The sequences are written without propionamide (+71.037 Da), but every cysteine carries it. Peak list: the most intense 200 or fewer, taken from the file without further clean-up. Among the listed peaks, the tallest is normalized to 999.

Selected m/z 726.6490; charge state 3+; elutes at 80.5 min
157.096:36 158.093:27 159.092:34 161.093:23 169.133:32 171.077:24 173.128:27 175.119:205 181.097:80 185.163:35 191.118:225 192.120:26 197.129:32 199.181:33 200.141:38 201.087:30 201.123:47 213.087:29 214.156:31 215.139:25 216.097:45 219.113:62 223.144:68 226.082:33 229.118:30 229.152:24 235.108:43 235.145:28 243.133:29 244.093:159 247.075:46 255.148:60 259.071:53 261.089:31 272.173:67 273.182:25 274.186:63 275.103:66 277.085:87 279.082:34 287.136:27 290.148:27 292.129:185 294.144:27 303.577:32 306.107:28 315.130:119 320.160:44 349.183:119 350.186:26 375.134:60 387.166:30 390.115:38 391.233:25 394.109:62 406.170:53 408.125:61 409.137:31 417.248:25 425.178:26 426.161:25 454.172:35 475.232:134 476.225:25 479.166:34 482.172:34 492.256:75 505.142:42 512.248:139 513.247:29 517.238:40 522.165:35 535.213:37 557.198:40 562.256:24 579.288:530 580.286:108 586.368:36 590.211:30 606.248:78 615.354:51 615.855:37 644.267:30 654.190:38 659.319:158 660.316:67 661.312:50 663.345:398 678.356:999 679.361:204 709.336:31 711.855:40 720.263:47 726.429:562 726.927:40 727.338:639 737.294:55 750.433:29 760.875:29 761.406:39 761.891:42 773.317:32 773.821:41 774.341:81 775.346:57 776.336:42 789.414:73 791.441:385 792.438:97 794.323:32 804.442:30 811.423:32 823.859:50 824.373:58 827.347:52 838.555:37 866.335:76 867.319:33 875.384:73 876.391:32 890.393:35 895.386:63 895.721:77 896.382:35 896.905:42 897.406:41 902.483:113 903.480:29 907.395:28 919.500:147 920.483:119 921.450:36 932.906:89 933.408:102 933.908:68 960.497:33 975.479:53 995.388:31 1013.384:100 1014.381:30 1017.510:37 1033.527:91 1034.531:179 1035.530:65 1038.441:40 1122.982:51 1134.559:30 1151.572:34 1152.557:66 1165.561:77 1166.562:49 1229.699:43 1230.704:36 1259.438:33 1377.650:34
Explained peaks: 175.119 y1 +R, 274.186 y2 +V, 492.256 y3 +W[Dioxidation], 579.288 y4 +S, 290.148 y4++, 678.356 y5 +V, 791.441 y6 +I, 919.500 y7 +Q, 1034.531 y8 +D, 1165.561 y9 +M, 292.129 b2 +YQ, 406.170 b3 +N, 535.213 b4 +E, 606.248 b5 +A, 737.294 b6 +M, 866.335 b7 +E, 1259.438 b10 +M[Oxidation]MD, 158.093 y1-NH3, 475.232 y3-NH3, 562.256 y4-NH3, 1377.650 y11-CH4SO, 275.103 b2-NH3, 720.263 b6-NH3, 201.087 int EA, 216.097 int NE-CO, 226.082 int NE-H2O, 244.093 int NE, 247.075 int MD, 261.089 int ME, 277.085 int EM[Oxidation], 279.082 int M[Oxidation]M, 306.107 int SW[Dioxidation], 315.130 int NEA, 375.134 int MDQ, 390.115 int MEM[Oxidation]-H2O, 394.109 int M[Oxidation]MD, 408.125 int MEM[Oxidation], 479.166 int AMEM[Oxidation], 522.165 int M[Oxidation]MDQ, 159.092 Imm-W, 580.286 y4 M+1, 679.361 y5 M+1, 792.438 y6 M+1, 1035.530 y8 M+1, 1166.562 y9 M+1
Shortlist:
  YQNEAMEM[Oxidation]MDQIVSW[Dioxidation]VR (confidence 85%)
Molecular formula: C91H140N24O32S3
Calculated monoisotopic mass: 2176.9228 Da
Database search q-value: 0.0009
From protein: N-acylglucosamine 2-epimerase (RENBP, Q2KIS1)
Location: 143-159
Residues the ladder does not order: Y1-Q2

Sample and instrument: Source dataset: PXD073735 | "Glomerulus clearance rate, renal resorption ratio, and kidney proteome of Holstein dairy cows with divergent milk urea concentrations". Organism: Bos taurus. Experimental condition: strain: German Holstein; material: kidney cortex and medulla; medium: total mixed ration, 15% crude protein. The protease used was trypsin. These spectra were measured on Q Exactive HF.